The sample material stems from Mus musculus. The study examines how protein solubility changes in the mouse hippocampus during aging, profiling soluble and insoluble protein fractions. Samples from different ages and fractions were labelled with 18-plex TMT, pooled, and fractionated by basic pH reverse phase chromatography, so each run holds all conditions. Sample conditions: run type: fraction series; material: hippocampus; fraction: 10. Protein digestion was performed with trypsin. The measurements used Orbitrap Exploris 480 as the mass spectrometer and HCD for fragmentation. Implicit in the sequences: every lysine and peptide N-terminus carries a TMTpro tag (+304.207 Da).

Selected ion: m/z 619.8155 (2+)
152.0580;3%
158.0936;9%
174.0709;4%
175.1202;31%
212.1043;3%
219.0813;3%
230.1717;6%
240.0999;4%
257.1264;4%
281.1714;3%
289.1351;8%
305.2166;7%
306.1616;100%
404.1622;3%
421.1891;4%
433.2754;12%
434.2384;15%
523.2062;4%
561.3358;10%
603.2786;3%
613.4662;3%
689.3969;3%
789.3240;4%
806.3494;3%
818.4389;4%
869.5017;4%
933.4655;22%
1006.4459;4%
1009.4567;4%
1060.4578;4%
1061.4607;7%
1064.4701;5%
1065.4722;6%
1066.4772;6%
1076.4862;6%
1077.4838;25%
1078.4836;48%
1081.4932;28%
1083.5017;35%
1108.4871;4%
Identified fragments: 158.09 = y1-17 | 175.12 = y1 | 257.13 = internal-QQ | 289.14 = y2-17 | 305.22 = cleaved tag | 306.16 = y2 | 404.16 = y3-17 | 421.19 = y3 | 433.28 = b1 | 561.34 = b2 | 689.40 = b3 | 789.32 = y6-17 | 806.35 = y6 | 818.44 = b4 | 933.47 = b5
Assignment: QQQEDMR
Confidence in the match: near certain, 99%
Also possible: -
Mods: only the fixed ones
Calculated monoisotopic mass: 1237.6046 Da
Precursor mass error: +9.6 ppm
Share of listed intensity explained: 49%
Bond coverage: 6 of 6
Source protein: Protein PALS1 (Pals1, Q9JLB2)
Protein positions: 61-67
Neutral mass: 1237.616 Da